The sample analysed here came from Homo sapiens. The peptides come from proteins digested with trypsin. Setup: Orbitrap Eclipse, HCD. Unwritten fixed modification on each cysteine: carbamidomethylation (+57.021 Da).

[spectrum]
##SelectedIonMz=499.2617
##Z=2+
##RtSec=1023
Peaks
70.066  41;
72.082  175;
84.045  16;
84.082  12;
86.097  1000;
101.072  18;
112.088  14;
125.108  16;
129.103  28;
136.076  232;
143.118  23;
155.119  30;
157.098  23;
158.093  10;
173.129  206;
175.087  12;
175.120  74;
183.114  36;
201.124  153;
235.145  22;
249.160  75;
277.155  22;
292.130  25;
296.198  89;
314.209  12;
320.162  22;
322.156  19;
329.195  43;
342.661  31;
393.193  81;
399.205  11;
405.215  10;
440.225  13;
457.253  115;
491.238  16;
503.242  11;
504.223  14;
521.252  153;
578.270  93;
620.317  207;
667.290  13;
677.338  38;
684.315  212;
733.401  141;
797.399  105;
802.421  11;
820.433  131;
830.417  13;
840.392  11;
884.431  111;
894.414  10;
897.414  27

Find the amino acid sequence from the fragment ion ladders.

Given a precursor m/z of 499.2617 and a charge of 2+, the neutral mass equals 996.509 Da.

For the y series, read from the C-terminus and start from water plus a proton (19.018):
y1 175.120: +156.102 = R
y2 322.156: +147.036 = M(+15.99)
y3 393.193: +71.037 = A
y4 521.252: +128.059 = Q
y5 684.315: +163.063 = Y
y6 797.399: +113.084 = L/I
y7 884.431: +87.032 = S
Delta mass, final y ion to intact peptide (MH+): 113.09 = L/I

Take a proton (1.007) as the start and read the b series from the N-terminus:
b2 201.124: +200.117 = a gap (could be L/I + S, or T + V, in either order)
b3 314.209: +113.085 = L/I

For the matched peptide, LSLYQAM[Oxidation]R, the calculated mass is 996.506 Da. The masses do not tell L from I, so that choice is not read from the ladders.

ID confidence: very high, 99%
Ion assignments: 175.12: y(1); 322.16: y(2); 393.19: y(3); 521.25: y(4); 684.32: y(5); 342.66: y(5)(2+); 797.40: y(6); 399.21: y(6)(2+); 884.43: y(7); 201.12: b(2); 314.21: b(3); 158.09: y(1)-NH3; 329.20: y(3)-CH4SO; 457.25: y(4)-CH4SO; 503.24: y(4)-H2O; 504.22: y(4)-NH3; 620.32: y(5)-CH4SO; 667.29: y(5)-NH3; 733.40: y(6)-CH4SO; 820.43: y(7)-CH4SO; 183.11: b(2)-H2O; 296.20: b(3)-H2O; 173.13: a(2); 249.16: internal LY-CO; 277.16: internal LY; 292.13: internal YQ; 405.22: internal LYQ; 84.05: immonium Q-NH3; 86.10: immonium L/I; 101.07: immonium Q; 112.09: immonium R-NH3; 136.08: immonium Y